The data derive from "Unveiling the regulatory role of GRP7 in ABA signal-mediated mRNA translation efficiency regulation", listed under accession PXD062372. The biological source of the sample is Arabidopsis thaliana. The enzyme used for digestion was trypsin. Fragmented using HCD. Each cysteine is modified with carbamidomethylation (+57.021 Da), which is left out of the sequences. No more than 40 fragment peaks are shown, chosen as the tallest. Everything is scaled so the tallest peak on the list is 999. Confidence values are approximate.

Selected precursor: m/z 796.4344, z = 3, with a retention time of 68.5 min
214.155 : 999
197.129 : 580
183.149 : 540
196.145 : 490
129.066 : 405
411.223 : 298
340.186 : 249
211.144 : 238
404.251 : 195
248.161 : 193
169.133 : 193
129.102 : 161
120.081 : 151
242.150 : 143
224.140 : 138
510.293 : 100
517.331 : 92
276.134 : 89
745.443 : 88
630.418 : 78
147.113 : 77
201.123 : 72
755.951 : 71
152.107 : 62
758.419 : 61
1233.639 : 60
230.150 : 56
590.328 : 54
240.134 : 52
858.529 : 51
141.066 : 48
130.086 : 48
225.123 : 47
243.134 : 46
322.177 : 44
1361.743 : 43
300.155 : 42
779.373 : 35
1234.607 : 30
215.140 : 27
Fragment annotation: 120.081 [immonium F], 129.102 [y1-18], 130.086 [y1-17], 147.113 [y1], 214.155 [a2], 224.140 [b2-18], 225.123 [b2-17], 230.150 [y2-18], 242.150 [b2], 248.161 [y2], 300.155 [int. EAV], 322.177 [b3-17], 340.186 [int. PIE], 404.251 [y4], 411.223 [int. PIEA], 510.293 [int. PIEAV], 517.331 [y5], 630.418 [y6], 745.443 [y7], 858.529 [y8], 1233.639 [y11], 1361.743 [y12]
Ranked matches: {"QIPIEAVFQKDEMIDIIGVTK": "secure, 99%"}
Modified residues: none; Monoisotopic mass: 2386.2818 Da; Intensity explained: 52%; Bond coverage: 10 of 20; Measured neutral mass: 2386.281 Da; Residues the ladder does not order: Q1-I2, P3-Q9, D11-M13, G18-V19